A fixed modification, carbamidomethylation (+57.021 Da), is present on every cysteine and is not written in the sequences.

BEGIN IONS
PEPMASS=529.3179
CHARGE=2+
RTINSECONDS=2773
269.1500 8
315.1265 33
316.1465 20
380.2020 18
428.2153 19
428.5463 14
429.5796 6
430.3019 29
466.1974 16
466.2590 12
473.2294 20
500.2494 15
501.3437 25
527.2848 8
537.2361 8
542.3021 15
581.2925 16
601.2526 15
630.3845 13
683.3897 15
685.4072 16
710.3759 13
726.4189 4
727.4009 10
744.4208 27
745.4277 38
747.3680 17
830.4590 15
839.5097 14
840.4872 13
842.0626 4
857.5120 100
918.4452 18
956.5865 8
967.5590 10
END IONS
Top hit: TVLNEAVLAK [0.99]
PTMs: none | Calculated mass: 1056.6179 Da | Explained intensity: 44% | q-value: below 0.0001 | Measured neutral mass: 1056.621 Da
Labelled peaks:
428.2153 → internal LNEA
430.3019 → y4
501.3437 → y5
630.3845 → y6
710.3759 → b7-NH3
726.4189 → y7-H2O
727.4009 → b7
744.4208 → y7
839.5097 → y8-H2O
840.4872 → b8
857.5120 → y8
956.5865 → y9

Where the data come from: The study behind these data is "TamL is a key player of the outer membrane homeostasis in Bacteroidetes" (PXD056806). The sample under study is from Flavobacterium johnsoniae. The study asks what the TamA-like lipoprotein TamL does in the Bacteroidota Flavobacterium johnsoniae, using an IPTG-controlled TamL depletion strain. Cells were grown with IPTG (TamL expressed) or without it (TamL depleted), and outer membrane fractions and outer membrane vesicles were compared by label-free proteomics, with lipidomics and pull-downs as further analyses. Sample details: medium: CYE medium. Digestion: trypsin. Instrument | timsTOF Pro.